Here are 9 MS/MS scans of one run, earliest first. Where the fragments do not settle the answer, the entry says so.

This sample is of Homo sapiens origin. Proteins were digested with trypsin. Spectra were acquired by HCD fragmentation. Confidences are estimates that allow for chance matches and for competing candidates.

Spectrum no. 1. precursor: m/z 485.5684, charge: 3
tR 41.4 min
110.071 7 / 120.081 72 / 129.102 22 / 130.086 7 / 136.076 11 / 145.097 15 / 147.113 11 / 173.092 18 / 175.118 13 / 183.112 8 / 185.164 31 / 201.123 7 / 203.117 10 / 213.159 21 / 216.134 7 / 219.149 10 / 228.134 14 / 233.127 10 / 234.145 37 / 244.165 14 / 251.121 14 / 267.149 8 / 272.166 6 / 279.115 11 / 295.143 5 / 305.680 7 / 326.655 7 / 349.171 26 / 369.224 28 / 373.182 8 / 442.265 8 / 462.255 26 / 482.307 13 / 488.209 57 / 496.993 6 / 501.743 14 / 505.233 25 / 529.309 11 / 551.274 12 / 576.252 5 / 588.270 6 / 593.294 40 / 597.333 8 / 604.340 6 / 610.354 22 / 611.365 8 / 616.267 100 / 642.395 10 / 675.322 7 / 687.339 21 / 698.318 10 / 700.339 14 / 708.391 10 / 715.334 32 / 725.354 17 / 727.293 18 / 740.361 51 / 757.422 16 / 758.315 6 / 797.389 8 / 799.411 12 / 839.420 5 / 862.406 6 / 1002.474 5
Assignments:
m/z 147.113: y1
m/z 234.145: y2
m/z 349.171: y3
m/z 462.255: y4
m/z 593.294: y5
m/z 740.361: y6
m/z 373.182: b3
m/z 488.209: b4
m/z 616.267: b5
m/z 715.334: b6
m/z 862.406: b7
m/z 129.102: y1-H2O
m/z 130.086: y1-NH3
m/z 216.134: y2-H2O
m/z 588.270: a5
m/z 687.339: a6
m/z 228.134: internal QV
m/z 251.121: internal FM-CO
m/z 279.115: internal FM
m/z 120.081: F immonium
Proposed sequence: RSEDQVFMIDSK
Reliability: 0.99
Modifications: none | Order not shown by the fragments: R1-E3

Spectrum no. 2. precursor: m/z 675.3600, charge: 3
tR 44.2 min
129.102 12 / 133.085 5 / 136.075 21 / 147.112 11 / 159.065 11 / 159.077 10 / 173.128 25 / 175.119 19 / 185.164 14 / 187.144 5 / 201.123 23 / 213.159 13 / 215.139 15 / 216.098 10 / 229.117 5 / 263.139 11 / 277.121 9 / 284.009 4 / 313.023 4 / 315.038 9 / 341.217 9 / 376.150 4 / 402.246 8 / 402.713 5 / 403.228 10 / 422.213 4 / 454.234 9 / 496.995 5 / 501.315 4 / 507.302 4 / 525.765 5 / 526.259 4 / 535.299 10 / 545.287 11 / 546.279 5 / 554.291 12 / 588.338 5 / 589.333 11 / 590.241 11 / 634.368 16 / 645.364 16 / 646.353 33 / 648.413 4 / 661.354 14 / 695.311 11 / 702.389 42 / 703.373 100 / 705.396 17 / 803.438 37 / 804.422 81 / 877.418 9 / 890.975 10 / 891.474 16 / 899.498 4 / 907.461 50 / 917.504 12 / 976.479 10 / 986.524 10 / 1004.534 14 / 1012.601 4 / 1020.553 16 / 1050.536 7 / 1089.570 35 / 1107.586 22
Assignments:
m/z 175.119: y1
m/z 403.228: y3
m/z 589.333: y5
m/z 646.353: y6
m/z 703.373: y7
m/z 804.422: y8
m/z 402.713: y8^2+
m/z 917.504: y9
m/z 1004.534: y10
m/z 213.159: b2
m/z 535.299: b5
m/z 634.368: b6
m/z 705.396: b7
m/z 907.461: b9
m/z 454.234: b9^2+
m/z 1020.553: b10
m/z 1107.586: b11
m/z 554.291: b11^2+
m/z 661.354: b13^2+
m/z 899.498: y9-H2O
m/z 986.524: y10-H2O
m/z 1089.570: b11-H2O
m/z 545.287: b11-H2O^2+
m/z 185.164: a2
m/z 507.302: a5
m/z 159.077: internal AS
m/z 173.128: internal IS-CO
m/z 187.144: internal LT-CO
m/z 201.123: internal IS
m/z 215.139: internal LT
m/z 216.098: internal TGG
m/z 229.117: internal DI
m/z 422.213: internal VANH
Proposed sequence: LVANHVASDISLTGGSVVQ[Deamidated]R
Reliability: 0.99
Modifications: deamidation on Q19 | Order not shown by the fragments: L1-V2, A3-H5, S8-D9, S16-V17, V18-Q19

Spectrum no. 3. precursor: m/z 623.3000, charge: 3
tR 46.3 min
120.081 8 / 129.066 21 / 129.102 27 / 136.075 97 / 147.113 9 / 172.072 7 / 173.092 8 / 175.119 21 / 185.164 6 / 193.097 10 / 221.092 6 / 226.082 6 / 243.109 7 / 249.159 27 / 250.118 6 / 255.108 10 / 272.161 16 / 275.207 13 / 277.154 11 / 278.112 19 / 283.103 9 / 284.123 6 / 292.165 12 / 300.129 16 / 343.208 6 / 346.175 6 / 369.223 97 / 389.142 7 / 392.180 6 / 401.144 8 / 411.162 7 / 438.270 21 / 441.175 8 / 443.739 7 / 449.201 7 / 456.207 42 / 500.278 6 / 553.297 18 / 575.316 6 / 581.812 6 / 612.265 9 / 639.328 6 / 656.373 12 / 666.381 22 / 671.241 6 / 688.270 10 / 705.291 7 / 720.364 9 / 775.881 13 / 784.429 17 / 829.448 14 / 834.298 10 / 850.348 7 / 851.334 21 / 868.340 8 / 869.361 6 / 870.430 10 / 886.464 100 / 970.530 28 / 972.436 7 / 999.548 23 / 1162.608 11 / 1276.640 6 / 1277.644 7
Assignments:
m/z 147.113: y1
m/z 275.207: y2
m/z 438.270: y3
m/z 553.297: y4
m/z 277.154: y4^2+
m/z 666.381: y5
m/z 829.448: y6
m/z 886.464: y7
m/z 443.739: y7^2+
m/z 999.548: y8
m/z 500.278: y8^2+
m/z 1162.608: y9
m/z 581.812: y9^2+
m/z 1276.640: y10
m/z 720.364: y11^2+
m/z 129.066: b2
m/z 300.129: b4
m/z 705.291: b7
m/z 129.102: y1-H2O
m/z 775.881: y12-NH3^2+
m/z 283.103: b4-NH3
m/z 411.162: b5-NH3
m/z 688.270: b7-NH3
m/z 850.348: b8-H2O
m/z 851.334: b8-NH3
m/z 172.072: internal GN
m/z 193.097: internal GY-CO
m/z 221.092: internal GY
m/z 243.109: internal NQ
m/z 250.118: internal YN-CO
m/z 278.112: internal YN
m/z 292.165: internal YK
m/z 392.180: internal YLD
m/z 441.175: internal YNY
m/z 449.201: internal GYLD
m/z 136.075: Y immonium
m/z 1277.644: y10 isotope
Proposed sequence: GAGNQYNYIGYLDYKK via the M+1 peak
Reliability: 0.50
Lower-ranked matches: GAGNQYN[Deamidated]YIGYLDYKK 0.30; GAGNQ[Deamidated]YNYIGYLDYKK 0.05

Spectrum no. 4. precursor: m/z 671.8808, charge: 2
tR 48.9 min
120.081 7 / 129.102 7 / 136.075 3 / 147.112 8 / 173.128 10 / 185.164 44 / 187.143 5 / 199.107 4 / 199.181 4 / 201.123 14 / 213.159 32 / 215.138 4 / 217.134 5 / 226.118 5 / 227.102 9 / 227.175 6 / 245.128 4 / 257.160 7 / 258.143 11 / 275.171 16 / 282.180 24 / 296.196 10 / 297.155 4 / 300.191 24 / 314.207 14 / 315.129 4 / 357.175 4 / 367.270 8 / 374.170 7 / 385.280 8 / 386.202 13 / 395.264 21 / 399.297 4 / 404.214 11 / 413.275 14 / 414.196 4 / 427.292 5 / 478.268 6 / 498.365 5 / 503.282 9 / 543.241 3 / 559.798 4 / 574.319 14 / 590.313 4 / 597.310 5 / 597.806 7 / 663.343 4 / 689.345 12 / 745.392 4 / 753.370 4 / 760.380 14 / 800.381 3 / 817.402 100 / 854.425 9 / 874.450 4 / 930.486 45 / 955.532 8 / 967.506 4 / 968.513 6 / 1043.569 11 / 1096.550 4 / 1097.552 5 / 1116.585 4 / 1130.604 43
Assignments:
m/z 147.112: y1
m/z 275.171: y2
m/z 404.214: y3
m/z 503.282: y4
m/z 574.319: y5
m/z 689.345: y6
m/z 760.380: y7
m/z 817.402: y8
m/z 930.486: y9
m/z 1043.569: y10
m/z 1130.604: y11
m/z 213.159: b2
m/z 300.191: b3
m/z 413.275: b4
m/z 129.102: y1-H2O
m/z 257.160: y2-H2O
m/z 258.143: y2-NH3
m/z 386.202: y3-H2O
m/z 800.381: y8-NH3
m/z 282.180: b3-H2O
m/z 395.264: b4-H2O
m/z 185.164: a2
m/z 385.280: a4
m/z 173.128: internal LS-CO
m/z 199.181: internal LL-CO
m/z 201.123: internal LS
m/z 227.175: internal LL
m/z 296.196: internal LSL-H2O
m/z 314.207: internal LSL
m/z 315.129: internal GADA
m/z 357.175: internal VEQ
m/z 427.292: internal LSLL
Proposed sequence: VLSLLGADAVEQK
Reliability: 0.99
Modifications: none | Order not shown by the fragments: V1-L2

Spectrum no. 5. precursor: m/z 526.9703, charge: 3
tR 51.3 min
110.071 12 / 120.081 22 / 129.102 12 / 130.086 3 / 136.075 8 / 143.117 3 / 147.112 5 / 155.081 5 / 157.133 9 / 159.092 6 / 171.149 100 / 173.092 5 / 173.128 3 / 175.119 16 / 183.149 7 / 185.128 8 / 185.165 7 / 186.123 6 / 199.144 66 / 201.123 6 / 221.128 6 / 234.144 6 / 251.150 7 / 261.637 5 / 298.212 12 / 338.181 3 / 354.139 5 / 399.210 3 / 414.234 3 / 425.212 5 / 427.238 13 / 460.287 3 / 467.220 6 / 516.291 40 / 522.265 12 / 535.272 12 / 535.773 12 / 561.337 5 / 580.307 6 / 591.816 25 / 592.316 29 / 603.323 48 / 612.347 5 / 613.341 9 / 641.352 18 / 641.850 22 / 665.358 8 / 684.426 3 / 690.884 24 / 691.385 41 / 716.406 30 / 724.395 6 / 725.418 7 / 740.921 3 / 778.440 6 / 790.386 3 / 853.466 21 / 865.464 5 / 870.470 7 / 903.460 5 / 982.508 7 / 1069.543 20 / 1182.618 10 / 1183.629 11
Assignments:
m/z 175.119: y1
m/z 516.291: y4
m/z 603.323: y5
m/z 716.406: y6
m/z 853.466: y7
m/z 427.238: y7^2+
m/z 982.508: y8
m/z 1069.543: y9
m/z 535.272: y9^2+
m/z 1182.618: y10
m/z 591.816: y10^2+
m/z 641.352: y11^2+
m/z 690.884: y12^2+
m/z 199.144: b2
m/z 298.212: b3
m/z 171.149: a2
m/z 173.128: internal LS-CO
m/z 201.123: internal LS
m/z 251.150: internal HL
m/z 338.181: internal HLS
m/z 354.139: internal SEH
m/z 467.220: internal LSEH
m/z 110.071: H immonium
m/z 120.081: F immonium
m/z 535.773: y9^2+ isotope
m/z 592.316: y10^2+ isotope
m/z 641.850: y11^2+ isotope
m/z 1183.629: y10 isotope
Proposed sequence: VVVVLSEHLSPPFR
Reliability: 0.99
Modifications: none | Order not shown by the fragments: P11-F13

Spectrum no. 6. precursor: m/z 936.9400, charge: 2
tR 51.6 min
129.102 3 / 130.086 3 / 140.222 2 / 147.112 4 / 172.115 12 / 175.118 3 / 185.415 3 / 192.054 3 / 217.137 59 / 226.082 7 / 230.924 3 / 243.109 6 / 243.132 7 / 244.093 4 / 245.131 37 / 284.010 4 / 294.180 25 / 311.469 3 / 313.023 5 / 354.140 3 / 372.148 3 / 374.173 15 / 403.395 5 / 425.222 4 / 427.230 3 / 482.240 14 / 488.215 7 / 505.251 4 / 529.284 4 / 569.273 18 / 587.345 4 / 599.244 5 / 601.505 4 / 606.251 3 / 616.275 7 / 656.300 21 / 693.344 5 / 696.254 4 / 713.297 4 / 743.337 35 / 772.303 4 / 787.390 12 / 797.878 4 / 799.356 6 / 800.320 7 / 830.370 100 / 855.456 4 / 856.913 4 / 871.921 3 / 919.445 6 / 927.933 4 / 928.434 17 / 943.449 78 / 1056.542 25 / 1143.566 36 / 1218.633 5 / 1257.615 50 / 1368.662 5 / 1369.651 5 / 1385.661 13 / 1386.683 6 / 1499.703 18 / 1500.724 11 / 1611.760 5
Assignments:
m/z 147.112: y1
m/z 294.180: y2
m/z 425.222: y3
m/z 482.240: y4
m/z 569.273: y5
m/z 656.300: y6
m/z 743.337: y7
m/z 830.370: y8
m/z 943.449: y9
m/z 1056.542: y10
m/z 1143.566: y11
m/z 1257.615: y12
m/z 1385.661: y13
m/z 693.344: y13^2+
m/z 1499.703: y14
m/z 245.131: b2
m/z 374.173: b3
m/z 488.215: b4
m/z 616.275: b5
m/z 129.102: y1-H2O
m/z 130.086: y1-NH3
m/z 1368.662: y13-NH3
m/z 599.244: b5-NH3
m/z 713.297: b6-NH3
m/z 800.320: b7-NH3
m/z 217.137: a2
m/z 927.933: prec-H2O^2+
m/z 928.434: prec-NH3^2+
m/z 226.082: internal EN-H2O
m/z 243.109: internal NQ
m/z 243.132: internal LE
m/z 244.093: internal EN
m/z 354.140: internal ENQ-H2O
m/z 372.148: internal ENQ
Proposed sequence: MLENQNSLLSSSSGMFK
Reliability: 0.99
Modifications: none | Order not shown by the fragments: M1-L2

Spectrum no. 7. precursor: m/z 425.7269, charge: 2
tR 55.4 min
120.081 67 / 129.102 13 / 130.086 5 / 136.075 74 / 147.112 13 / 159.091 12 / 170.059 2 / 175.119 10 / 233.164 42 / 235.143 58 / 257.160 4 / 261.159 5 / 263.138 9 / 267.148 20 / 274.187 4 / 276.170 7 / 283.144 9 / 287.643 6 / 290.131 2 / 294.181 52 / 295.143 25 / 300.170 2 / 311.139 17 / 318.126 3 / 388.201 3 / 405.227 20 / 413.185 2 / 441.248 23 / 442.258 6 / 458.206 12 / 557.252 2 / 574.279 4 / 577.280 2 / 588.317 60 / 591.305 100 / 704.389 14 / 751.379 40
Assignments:
m/z 147.112: y1
m/z 294.181: y2
m/z 441.248: y3
m/z 588.317: y4
m/z 751.379: y5
m/z 263.138: b2
m/z 129.102: y1-H2O
m/z 130.086: y1-NH3
m/z 276.170: y2-H2O
m/z 235.143: a2
m/z 267.148: internal FF-CO
m/z 283.144: internal YF-CO
m/z 295.143: internal FF
m/z 311.139: internal YF
m/z 458.206: internal YFF
m/z 120.081: F immonium
m/z 136.075: Y immonium
Proposed sequence: VYFFFK
Reliability: 0.99
Modifications: none | Order not shown by the fragments: none

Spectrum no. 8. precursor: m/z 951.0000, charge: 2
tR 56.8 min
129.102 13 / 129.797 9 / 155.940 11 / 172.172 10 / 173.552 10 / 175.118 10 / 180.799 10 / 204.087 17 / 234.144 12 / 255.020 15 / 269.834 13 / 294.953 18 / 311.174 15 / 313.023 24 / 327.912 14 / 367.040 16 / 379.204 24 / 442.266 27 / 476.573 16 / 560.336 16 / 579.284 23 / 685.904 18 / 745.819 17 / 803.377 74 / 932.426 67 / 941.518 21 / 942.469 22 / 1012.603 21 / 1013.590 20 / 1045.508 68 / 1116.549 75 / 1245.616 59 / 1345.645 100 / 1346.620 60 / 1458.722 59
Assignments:
m/z 175.118: y1
m/z 379.204: y3
m/z 579.284: y5
m/z 803.377: y7
m/z 932.426: y8
m/z 1045.508: y9
m/z 1116.549: y10
m/z 1345.645: y12
m/z 1458.722: y13
m/z 442.266: b5
m/z 311.174: b4-H2O
Proposed sequence: LAGSLLTQALESHAEGFR via the M+1 peak
Reliability: 0.90
Modifications: none | Order not shown by the fragments: L1-L5, T7-Q8, S12-H13, A14-E15, G16-F17

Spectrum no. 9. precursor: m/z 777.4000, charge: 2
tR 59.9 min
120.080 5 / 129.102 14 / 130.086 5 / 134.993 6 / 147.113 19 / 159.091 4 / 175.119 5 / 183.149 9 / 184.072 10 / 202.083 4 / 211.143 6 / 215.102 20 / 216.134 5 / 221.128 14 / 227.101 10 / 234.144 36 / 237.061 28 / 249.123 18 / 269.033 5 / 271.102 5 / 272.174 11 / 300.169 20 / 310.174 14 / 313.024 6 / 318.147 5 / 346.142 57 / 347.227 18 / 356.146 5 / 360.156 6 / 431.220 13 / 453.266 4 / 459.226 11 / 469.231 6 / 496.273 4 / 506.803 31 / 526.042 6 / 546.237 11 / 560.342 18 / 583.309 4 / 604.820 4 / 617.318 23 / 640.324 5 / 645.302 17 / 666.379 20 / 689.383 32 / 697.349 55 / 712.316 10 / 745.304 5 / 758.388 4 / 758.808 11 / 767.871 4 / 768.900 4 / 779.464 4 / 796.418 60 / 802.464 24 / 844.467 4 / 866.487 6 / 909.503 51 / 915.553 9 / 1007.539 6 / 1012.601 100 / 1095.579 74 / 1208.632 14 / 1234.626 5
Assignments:
m/z 147.113: y1
m/z 310.174: y2
m/z 496.273: y4
m/z 583.309: y5
m/z 640.324: y6
m/z 697.349: y7
m/z 796.418: y8
m/z 909.503: y9
m/z 1095.579: y10
m/z 215.102: b2
m/z 346.142: b3
m/z 459.226: b4
m/z 645.302: b5
m/z 758.388: b6
m/z 129.102: y1-H2O
m/z 130.086: y1-NH3
m/z 318.147: a3
m/z 184.072: internal GGS-H2O
m/z 202.083: internal GGS
m/z 272.174: internal IW-CO
m/z 300.169: internal IW
m/z 360.156: internal DMI
m/z 546.237: internal DMIW
m/z 159.091: W immonium
Proposed sequence: VDMIWIVGGSSVYK
Reliability: 0.99
Modifications: none | Order not shown by the fragments: V1-D2, S11-V12